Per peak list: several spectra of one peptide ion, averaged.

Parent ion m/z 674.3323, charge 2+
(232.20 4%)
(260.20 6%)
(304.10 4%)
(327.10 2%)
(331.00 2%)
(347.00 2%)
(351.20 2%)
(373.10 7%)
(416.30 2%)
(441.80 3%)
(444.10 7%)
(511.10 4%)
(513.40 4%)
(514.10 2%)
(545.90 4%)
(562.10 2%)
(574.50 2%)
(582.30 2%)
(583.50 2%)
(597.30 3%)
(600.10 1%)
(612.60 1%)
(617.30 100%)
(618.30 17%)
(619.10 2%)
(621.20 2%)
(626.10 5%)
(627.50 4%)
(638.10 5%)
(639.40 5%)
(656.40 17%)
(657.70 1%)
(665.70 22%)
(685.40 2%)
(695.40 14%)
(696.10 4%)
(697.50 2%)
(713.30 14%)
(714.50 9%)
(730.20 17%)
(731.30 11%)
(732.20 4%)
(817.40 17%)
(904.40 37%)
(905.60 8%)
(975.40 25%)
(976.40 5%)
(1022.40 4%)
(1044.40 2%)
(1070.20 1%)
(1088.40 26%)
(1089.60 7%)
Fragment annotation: 304.10 = y2 +ER; 617.30 = y5 +PSE; 730.20 = y6 +L; 817.40 = y7 +S; 904.40 = y8 +S; 975.40 = y9 +A; 1088.40 = y10 +L; 260.20 = b2 +C(cam)V; 373.10 = b3 +L; 444.10 = b4 +A; 1044.40 = b10; 232.20 = a2; 713.30 = b7-H2O or y6-NH3; 905.60 = y8 M+1; 976.40 = y9 M+1; 1089.60 = y10 M+1
Proposed sequence: C(cam)VLASSLPSEER (prob. 99%)
Molecular formula: C55H94N16O21S
Theoretical neutral mass: 1346.6500 Da
Species: Schizosaccharomyces pombe
Residues the ladder does not order: C1-V2, P8-E10, E11-R12

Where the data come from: Taxon: Schizosaccharomyces pombe. Peptides were fragmented with CID. Fragment m/z values are accurate only to about 0.5.